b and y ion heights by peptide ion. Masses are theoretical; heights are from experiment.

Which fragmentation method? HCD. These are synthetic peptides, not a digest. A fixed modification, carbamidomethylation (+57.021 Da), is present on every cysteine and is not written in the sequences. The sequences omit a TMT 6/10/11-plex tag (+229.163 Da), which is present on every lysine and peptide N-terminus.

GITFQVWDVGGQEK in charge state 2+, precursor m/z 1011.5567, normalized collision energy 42
* 287.192 -> 100 "b1"
* 376.276 -> 62 "y1"
* 400.276 -> 74 "b2"
* 501.323 -> 72 "b3"
* 505.318 -> 24 "y2"
* 633.377 -> 7 "y3"
* 648.392 -> 36 "b4"
* 690.398 -> 12 "y4"
* 747.420 -> 28 "y5"
* 776.450 -> 68 "b5"
* 846.488 -> 23 "y6"
* 875.519 -> 19 "b6"
* 961.515 -> 11 "y7"
* 1061.598 -> 3 "b7"
* 1147.594 -> 8 "y8"
* 1176.625 -> 15 "b8"
* 1246.663 -> 3 "y9"
* 1275.693 -> 2 "b9"

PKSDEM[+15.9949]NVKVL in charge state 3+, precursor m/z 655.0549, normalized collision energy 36
* 231.170 -> 5 "y2"
* 342.744 -> 7 "b2++"
* 386.260 -> 7 "b3++"
* 443.774 -> 100 "b4++"
* 508.295 -> 29 "b5++"
* 581.813 -> 6 "b6++"
* 588.428 -> 26 "y3"
* 638.834 -> 13 "b7++"
* 684.481 -> 1 "b2"
* 687.497 -> 7 "y4"
* 688.368 -> 7 "b8++"
* 801.540 -> 8 "y5"
* 886.540 -> 4 "b4"
* 948.575 -> 2 "y6"
* 1015.582 -> 3 "b5"
* 1077.618 -> 3 "y7"

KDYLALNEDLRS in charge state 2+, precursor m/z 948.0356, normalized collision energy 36
* 262.151 -> 4 "y2"
* 375.235 -> 100 "y3"
* 490.262 -> 13 "y4"
* 587.428 -> 12 "b1"
* 638.887 -> 5 "b7++"
* 702.455 -> 45 "b2"
* 703.408 -> 8 "b8++"
* 760.922 -> 36 "b9++"
* 846.432 -> 7 "y7"
* 865.518 -> 16 "b3"
* 895.514 -> 14 "b11++"
* 917.469 -> 11 "y8"
* 978.602 -> 12 "b4"
* 1030.553 -> 5 "y9"
* 1049.640 -> 23 "b5"
* 1162.724 -> 9 "b6"
* 1193.616 -> 48 "y10"
* 1276.767 -> 8 "b7"
* 1308.643 -> 15 "y11"
* 1405.809 -> 9 "b8"
* 1520.836 -> 50 "b9"

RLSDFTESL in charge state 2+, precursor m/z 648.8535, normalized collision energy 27
* 132.102 -> 8 "y1"
* 219.134 -> 31 "y2"
* 348.177 -> 4 "y3"
* 351.211 -> 56 "b4++"
* 386.271 -> 3 "b1"
* 424.745 -> 7 "b5++"
* 449.224 -> 2 "y4"
* 475.269 -> 12 "b6++"
* 499.355 -> 2 "b2"
* 539.790 -> 100 "b7++"
* 583.306 -> 90 "b8++"
* 586.387 -> 2 "b3"
* 596.293 -> 9 "y5"
* 701.414 -> 18 "b4"
* 848.483 -> 5 "b5"
* 949.530 -> 6 "b6"
* 1078.573 -> 12 "b7"
* 1165.605 -> 2 "b8"

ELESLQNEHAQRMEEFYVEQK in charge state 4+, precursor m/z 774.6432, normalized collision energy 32
* 252.671 -> 3 "y2++"
* 317.192 -> 3 "y3++"
* 359.213 -> 5 "b1"
* 366.726 -> 2 "y4++"
* 376.276 -> 62 "y1"
* 472.297 -> 5 "b2"
* 504.334 -> 63 "y2"
* 555.623 -> 4 "b12+++"
* 599.303 -> 4 "b13+++"
* 601.339 -> 13 "b3"
* 633.377 -> 100 "y3"
* 641.991 -> 3 "y13+++"
* 642.318 -> 20 "b14+++"
* 655.333 -> 10 "b9++"
* 685.005 -> 4 "y14+++"
* 685.332 -> 90 "b15+++"
* 688.371 -> 26 "b4"
* 690.852 -> 6 "b10++"
* 723.020 -> 2 "y15+++"
* 732.445 -> 52 "y4"
* 734.355 -> 83 "b16+++"
* 754.881 -> 4 "b11++"
* 788.709 -> 38 "b17+++"
* 794.406 -> 2 "y10++"
* 801.456 -> 17 "b5"
* 821.732 -> 10 "b18+++"
* 832.931 -> 4 "b12++"
* 858.435 -> 7 "y11++"
* 864.746 -> 9 "b19+++"
* 893.953 -> 23 "y12++"
* 895.509 -> 15 "y5"
* 898.452 -> 4 "b13++"
* 907.432 -> 4 "b20+++"
* 929.514 -> 12 "b6"
* 962.483 -> 24 "y13++"
* 962.973 -> 29 "b14++"
* 1027.004 -> 8 "y14++"
* 1027.494 -> 57 "b15++"
* 1042.577 -> 5 "y6"
* 1043.557 -> 7 "b7"
* 1084.026 -> 16 "y15++"
* 1101.028 -> 49 "b16++"
* 1148.055 -> 3 "y16++"
* 1171.620 -> 3 "y7"
* 1172.600 -> 12 "b8"
* 1182.560 -> 27 "b17++"
* 1232.094 -> 8 "b18++"
* 1296.615 -> 5 "b19++"

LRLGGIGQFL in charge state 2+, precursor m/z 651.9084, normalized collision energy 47
* 132.102 -> 94 "y1"
* 279.170 -> 94 "y2"
* 343.254 -> 100 "b1"
* 363.745 -> 94 "b5++"
* 420.287 -> 21 "b6++"
* 448.798 -> 56 "b7++"
* 512.827 -> 47 "b8++"
* 612.439 -> 6 "b3"
* 669.461 -> 15 "b4"
* 726.482 -> 47 "b5"
* 896.588 -> 82 "b7"
* 960.562 -> 6 "y9"
* 1024.646 -> 15 "b8"

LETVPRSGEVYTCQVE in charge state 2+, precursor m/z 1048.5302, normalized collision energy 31
* 148.060 -> 4 "y1"
* 247.129 -> 5 "y2"
* 343.254 -> 21 "b1"
* 375.187 -> 5 "y3"
* 472.297 -> 26 "b2"
* 535.218 -> 7 "y4"
* 573.345 -> 17 "b3"
* 599.835 -> 14 "b9++"
* 636.266 -> 2 "y5"
* 649.369 -> 6 "b10++"
* 672.413 -> 30 "b4"
* 730.901 -> 10 "b11++"
* 781.425 -> 9 "b12++"
* 799.329 -> 3 "y6"
* 861.440 -> 25 "b13++"
* 925.469 -> 100 "b14++"
* 975.004 -> 75 "b15++"
* 1198.663 -> 4 "b9"
* 1297.731 -> 4 "b10"
* 1424.647 -> 10 "y12"
* 1460.795 -> 4 "b11"
* 1523.716 -> 2 "y13"
* 1624.764 -> 2 "y14"
* 1753.806 -> 2 "y15"

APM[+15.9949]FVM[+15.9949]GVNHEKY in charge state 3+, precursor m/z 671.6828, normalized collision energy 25
* 301.207 -> 100 "b1"
* 403.224 -> 100 "y4++"
* 460.245 -> 100 "y5++"
* 538.290 -> 50 "y7++"
* 539.339 -> 100 "y2"
* 668.382 -> 100 "y3"
* 805.441 -> 50 "y4"
* 919.484 -> 50 "y5"

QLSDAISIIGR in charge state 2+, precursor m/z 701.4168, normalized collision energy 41
* 175.119 -> 56 "y1"
* 232.140 -> 14 "y2"
* 345.224 -> 10 "y3"
* 358.229 -> 78 "b1"
* 458.309 -> 10 "y4"
* 471.313 -> 21 "b2"
* 545.341 -> 15 "y5"
* 558.345 -> 13 "b3"
* 658.425 -> 6 "y6"
* 673.372 -> 79 "b4"
* 729.462 -> 100 "y7"
* 744.409 -> 76 "b5"
* 844.489 -> 9 "y8"
* 857.493 -> 37 "b6"
* 931.521 -> 28 "y9"
* 944.525 -> 49 "b7"
* 1044.605 -> 35 "y10"
* 1057.609 -> 8 "b8"

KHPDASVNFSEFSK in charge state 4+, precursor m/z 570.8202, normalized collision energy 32
* 232.158 -> 1 "y2++"
* 305.692 -> 6 "y3++"
* 336.539 -> 1 "b5+++"
* 362.747 -> 5 "b2++"
* 365.550 -> 3 "b6+++"
* 370.213 -> 1 "y4++"
* 376.276 -> 32 "y1"
* 436.587 -> 15 "b8+++"
* 463.308 -> 74 "y2"
* 468.787 -> 15 "b4++"
* 485.610 -> 5 "b9+++"
* 504.306 -> 6 "b5++"
* 514.621 -> 1 "b10+++"
* 547.822 -> 25 "b6++"
* 587.428 -> 2 "b1"
* 597.356 -> 31 "b7++"
* 610.376 -> 51 "y3"
* 654.377 -> 100 "b8++"
* 724.487 -> 4 "b2"
* 727.911 -> 25 "b9++"
* 739.419 -> 18 "y4"
* 771.427 -> 13 "b10++"
* 826.451 -> 9 "y5"
* 835.949 -> 25 "b11++"

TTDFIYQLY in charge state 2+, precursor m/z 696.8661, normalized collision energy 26
* 182.081 -> 6 "y1"
* 295.165 -> 11 "y2"
* 423.224 -> 2 "y3"
* 547.292 -> 5 "b3"
* 694.361 -> 24 "b4"
* 807.445 -> 100 "b5"
* 970.508 -> 32 "b6"
* 1098.567 -> 57 "b7"
* 1211.651 -> 2 "b8"